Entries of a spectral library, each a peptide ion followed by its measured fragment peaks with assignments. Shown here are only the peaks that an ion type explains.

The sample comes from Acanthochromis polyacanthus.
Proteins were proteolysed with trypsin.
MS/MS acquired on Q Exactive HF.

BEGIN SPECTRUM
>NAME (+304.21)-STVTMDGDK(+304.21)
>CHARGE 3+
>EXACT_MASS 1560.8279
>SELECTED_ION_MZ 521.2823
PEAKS
- 104.053/1.000 (immonium M)
- 173.056/0.148 (internal DG)
- 205.100/0.389 (internal TM-CO)
- 233.095/0.143 (internal TM)
- 247.074/0.171 (internal MD)
- 305.212/0.241 (tag ion)
- 348.122/0.076 (internal TMD)
- 392.243/0.312 (b1)
- 451.316/0.922 (y1)
- 475.280/0.446 (b2-H2O)
- 493.291/0.690 (b2)
- 548.329/0.068 (y2-H2O)
- 564.361/0.191 (a3)
- 566.343/0.174 (y2)
- 574.350/0.278 (b3-H2O)
- 592.359/0.578 (b3)
- 623.365/0.501 (y3)
- 675.396/0.407 (b4-H2O)
- 693.413/0.347 (b4)
- 738.396/0.413 (y4)
END SPECTRUM
How sure: firm